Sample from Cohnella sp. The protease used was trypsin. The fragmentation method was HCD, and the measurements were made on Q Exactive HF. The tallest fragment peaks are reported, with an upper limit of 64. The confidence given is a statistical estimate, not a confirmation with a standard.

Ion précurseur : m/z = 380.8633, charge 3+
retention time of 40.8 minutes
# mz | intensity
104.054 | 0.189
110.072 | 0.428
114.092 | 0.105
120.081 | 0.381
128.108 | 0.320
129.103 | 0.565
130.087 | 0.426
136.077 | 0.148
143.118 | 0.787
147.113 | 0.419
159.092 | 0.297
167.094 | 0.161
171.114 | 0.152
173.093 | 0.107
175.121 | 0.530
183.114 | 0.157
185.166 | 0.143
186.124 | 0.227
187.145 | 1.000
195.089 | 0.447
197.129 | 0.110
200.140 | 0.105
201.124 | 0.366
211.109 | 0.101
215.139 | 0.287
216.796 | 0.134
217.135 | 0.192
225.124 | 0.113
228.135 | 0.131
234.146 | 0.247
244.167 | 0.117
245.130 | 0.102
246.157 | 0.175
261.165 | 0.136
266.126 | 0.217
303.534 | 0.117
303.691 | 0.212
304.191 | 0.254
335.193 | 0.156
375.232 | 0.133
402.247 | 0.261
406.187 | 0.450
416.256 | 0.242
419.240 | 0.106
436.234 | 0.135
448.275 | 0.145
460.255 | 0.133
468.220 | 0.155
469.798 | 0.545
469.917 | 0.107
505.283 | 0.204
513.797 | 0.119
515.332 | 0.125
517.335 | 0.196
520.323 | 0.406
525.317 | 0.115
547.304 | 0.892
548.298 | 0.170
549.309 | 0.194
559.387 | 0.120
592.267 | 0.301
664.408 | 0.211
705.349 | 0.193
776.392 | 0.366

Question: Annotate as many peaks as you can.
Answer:
175.121 → y1
246.157 → y2
406.187 → y3
592.267 → y4
705.349 → y5
776.392 → y6
171.114 → b2
228.135 → b3
436.234 → b5
549.309 → b6
143.118 → a2
200.140 → a3
266.126 → GHA internal
110.072 → imm H
159.092 → imm W

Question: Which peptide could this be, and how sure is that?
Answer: GLGHAIWC(cam)AR
Confidence: very high

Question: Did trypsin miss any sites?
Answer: Missed cleavages: none.